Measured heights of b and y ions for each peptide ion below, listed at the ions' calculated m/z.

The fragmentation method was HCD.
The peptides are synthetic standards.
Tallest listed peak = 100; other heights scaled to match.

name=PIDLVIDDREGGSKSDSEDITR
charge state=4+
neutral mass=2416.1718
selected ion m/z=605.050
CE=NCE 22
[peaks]
175.119 | 0.7 [y1]
211.144 | 21.1 [b2]
326.171 | 9.4 [b3]
389.251 | 2.4 [y3]
439.255 | 7.3 [b4]
461.709 | 0.7 [y8++]
504.278 | 1.2 [y4]
512.913 | 3.7 [y14+++]
528.274 | 2.4 [b15+++]
538.324 | 5.6 [b5]
551.255 | 64.6 [y15+++]
566.616 | 6.2 [b16+++]
583.806 | 1.3 [b10++]
589.598 | 5.5 [y16+++]
626.294 | 1.5 [y12++]
627.292 | 22.8 [y17+++]
633.320 | 1.8 [y5]
651.408 | 1.3 [b6]
660.315 | 19.7 [y18+++]
676.983 | 4.1 [b19+++]
698.010 | 11.4 [y19+++]
720.352 | 4.0 [y6]
736.352 | 100.0 [y20+++]
748.391 | 1.4 [b14++]
766.435 | 10.0 [b7]
774.047 | 13.2 [y21+++]
835.379 | 1.8 [y7]
922.411 | 1.6 [y8]
//

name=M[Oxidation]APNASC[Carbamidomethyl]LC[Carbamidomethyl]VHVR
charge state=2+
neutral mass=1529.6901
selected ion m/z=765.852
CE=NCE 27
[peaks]
175.119 | 5.3 [y1]
219.080 | 7.0 [b2]
274.187 | 2.1 [y2]
411.246 | 5.9 [y3]
510.315 | 2.0 [y4]
608.290 | 1.9 [y10++]
656.816 | 100.0 [y11++]
670.345 | 2.7 [y5]
692.335 | 2.2 [y12++]
783.429 | 4.7 [y6]
943.460 | 8.3 [y7]
1030.492 | 10.0 [y8]
1101.529 | 4.6 [y9]
1215.572 | 5.6 [y10]
1312.625 | 16.7 [y11]
//

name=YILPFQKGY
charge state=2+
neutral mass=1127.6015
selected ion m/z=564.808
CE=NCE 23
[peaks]
182.081 | 2.6 [y1]
239.103 | 1.9 [y2]
277.155 | 100.0 [b2]
321.666 | 0.3 [y5++]
367.198 | 3.9 [y3]
370.192 | 14.2 [y6++]
390.239 | 29.1 [b3]
426.734 | 39.5 [y7++]
445.760 | 0.1 [b7++]
474.271 | 1.3 [b8++]
483.276 | 0.4 [y8++]
487.292 | 0.5 [b4]
495.256 | 1.6 [y4]
634.360 | 0.2 [b5]
642.325 | 1.9 [y5]
739.377 | 58.6 [y6]
762.419 | 0.7 [b6]
852.461 | 25.6 [y7]
890.513 | 0.4 [b7]
947.535 | 1.3 [b8]
965.545 | 0.9 [y8]
//

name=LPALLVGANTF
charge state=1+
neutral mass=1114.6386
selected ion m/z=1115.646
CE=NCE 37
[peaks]
166.086 | 0.6 [y1]
211.144 | 12.2 [b2]
267.134 | 1.4 [y2]
282.181 | 100.0 [b3]
381.177 | 0.2 [y3]
395.265 | 56.3 [b4]
508.349 | 7.0 [b5]
607.418 | 0.8 [b6]
608.304 | 0.3 [y6]
664.439 | 0.7 [b7]
735.476 | 0.2 [b8]
//

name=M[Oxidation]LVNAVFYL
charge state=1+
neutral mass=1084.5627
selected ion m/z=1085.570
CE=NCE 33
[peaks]
261.127 | 44.7 [b2]
295.165 | 5.6 [y2]
360.195 | 61.1 [b3]
442.234 | 3.4 [y3]
474.238 | 16.9 [b4]
545.275 | 100.0 [b5]
644.344 | 19.1 [b6]
791.412 | 8.4 [b7]
954.475 | 2.6 [b8]
//

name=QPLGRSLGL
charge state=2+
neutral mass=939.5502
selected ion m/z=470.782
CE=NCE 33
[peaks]
132.102 | 43.4 [y1]
189.123 | 42.8 [y2]
273.174 | 3.4 [y5++]
339.203 | 4.5 [b3]
405.235 | 54.5 [b8++]
406.753 | 8.7 [y8++]
545.341 | 5.6 [y5]
602.362 | 72.9 [y6]
715.446 | 100.0 [y7]
812.499 | 11.9 [y8]
//

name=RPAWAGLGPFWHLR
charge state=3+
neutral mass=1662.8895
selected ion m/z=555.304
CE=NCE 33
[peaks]
175.119 | 65.4 [y1]
213.135 | 9.5 [y3++]
288.203 | 28.7 [y2]
306.174 | 11.7 [y4++]
405.224 | 9.7 [b8++]
425.262 | 59.4 [y3]
428.235 | 40.0 [y6++]
456.746 | 44.2 [y7++]
511.278 | 7.5 [b4]
513.288 | 10.9 [y8++]
582.315 | 14.0 [b5]
611.341 | 83.7 [y4]
639.336 | 88.4 [b6]
752.420 | 20.7 [b7]
758.410 | 59.5 [y5]
809.442 | 100.0 [b8]
855.462 | 47.6 [y6]
912.484 | 46.7 [y7]
1025.568 | 14.4 [y8]
1053.563 | 19.1 [b10]
//

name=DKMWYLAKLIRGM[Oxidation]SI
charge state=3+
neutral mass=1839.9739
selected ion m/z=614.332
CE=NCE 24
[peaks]
132.102 | 9.4 [y1]
219.134 | 4.0 [y2]
244.129 | 23.8 [b2]
375.170 | 8.2 [b3]
403.234 | 6.8 [y7++]
467.281 | 7.9 [y8++]
502.800 | 6.4 [y9++]
561.249 | 4.2 [b4]
575.310 | 6.5 [b9++]
640.873 | 12.7 [y11++]
692.376 | 15.8 [y6]
709.902 | 4.9 [b11++]
724.312 | 4.0 [b5]
733.913 | 43.9 [y12++]
799.433 | 100.0 [y13++]
805.460 | 14.0 [y7]
811.931 | 5.6 [b13++]
837.396 | 4.4 [b6]
855.447 | 5.0 [b14++]
908.433 | 6.7 [b7]
933.555 | 4.0 [y8]
1004.592 | 3.2 [y9]
//

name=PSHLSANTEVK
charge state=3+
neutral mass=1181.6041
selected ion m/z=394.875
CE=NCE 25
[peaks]
147.113 | 49.8 [y1]
185.092 | 6.7 [b2]
218.121 | 14.6 [b4++]
238.639 | 25.0 [y4++]
246.181 | 78.4 [y2]
261.637 | 100.0 [b5++]
297.156 | 30.0 [b6++]
322.151 | 79.2 [b3]
354.177 | 33.8 [b7++]
374.695 | 6.7 [y7++]
375.224 | 14.6 [y3]
404.701 | 15.8 [b8++]
435.235 | 30.9 [b4]
469.222 | 12.8 [b9++]
476.271 | 64.1 [y4]
518.757 | 12.9 [b10++]
522.267 | 17.0 [b5]
543.283 | 69.9 [y10++]
590.314 | 66.3 [y5]
593.304 | 22.6 [b6]
661.352 | 59.7 [y6]
707.347 | 18.3 [b7]
748.384 | 57.8 [y7]
808.395 | 10.9 [b8]
861.468 | 8.5 [y8]
//

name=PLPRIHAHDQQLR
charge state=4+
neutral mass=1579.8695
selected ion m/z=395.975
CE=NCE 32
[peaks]
175.119 | 36.1 [y1]
211.144 | 8.9 [b2]
288.203 | 9.3 [y2]
346.526 | 2.9 [b9+++]
398.707 | 40.8 [y6++]
416.262 | 20.5 [y3]
434.225 | 11.9 [y7++]
457.585 | 100.0 [y11+++]
495.280 | 35.6 [y12+++]
502.755 | 3.9 [y8++]
519.286 | 3.8 [b9++]
544.320 | 47.8 [y4]
559.297 | 3.1 [y9++]
637.347 | 2.0 [y10++]
659.347 | 72.7 [y5]
685.874 | 9.7 [y11++]
714.441 | 2.1 [b6]
785.478 | 4.5 [b7]
796.406 | 17.4 [y6]
867.443 | 8.9 [y7]
//

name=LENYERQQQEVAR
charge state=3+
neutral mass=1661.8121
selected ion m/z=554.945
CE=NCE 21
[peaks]
175.119 | 0.3 [y1]
243.134 | 24.3 [b2]
246.156 | 0.7 [y2]
301.666 | 0.8 [y5++]
345.224 | 1.5 [y3]
357.177 | 4.1 [b3]
365.696 | 0.8 [y6++]
403.196 | 0.6 [b6++]
429.725 | 0.4 [y7++]
467.225 | 1.4 [b7++]
507.776 | 4.5 [y8++]
520.240 | 1.6 [b4]
531.254 | 2.6 [b8++]
572.297 | 13.2 [y9++]
595.283 | 2.3 [b9++]
602.326 | 3.7 [y5]
649.283 | 1.0 [b5]
653.829 | 13.8 [y10++]
659.805 | 1.8 [b10++]
709.339 | 0.3 [b11++]
710.850 | 100.0 [y11++]
730.384 | 0.8 [y6]
775.371 | 21.3 [y12++]
805.384 | 0.5 [b6]
858.443 | 0.5 [y7]
933.442 | 0.6 [b7]
1061.501 | 0.3 [b8]
//

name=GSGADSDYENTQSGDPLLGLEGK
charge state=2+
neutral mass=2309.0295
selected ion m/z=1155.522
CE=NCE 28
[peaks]
145.061 | 0.7 [b2]
147.113 | 4.0 [y1]
204.134 | 31.4 [y2]
273.119 | 6.1 [b4]
333.177 | 32.7 [y3]
388.146 | 10.9 [b5]
446.261 | 13.3 [y4]
475.178 | 4.9 [b6]
503.282 | 94.3 [y5]
590.205 | 13.0 [b7]
616.366 | 40.7 [y6]
729.451 | 4.2 [y7]
753.269 | 11.4 [b8]
826.503 | 100.0 [y8]
882.311 | 11.1 [b9]
941.530 | 7.2 [y9]
996.354 | 5.8 [b10]
998.552 | 25.1 [y10]
1085.584 | 39.5 [y11]
1097.402 | 6.9 [b11]
1213.642 | 13.2 [y12]
1225.460 | 4.8 [b12]
1312.492 | 2.2 [b13]
1314.690 | 17.4 [y13]
1428.733 | 19.4 [y14]
1484.541 | 12.0 [b15]
1557.776 | 12.7 [y15]
1694.678 | 2.4 [b17]
1720.839 | 6.0 [y16]
1807.762 | 2.1 [b18]
1835.866 | 2.1 [y17]
//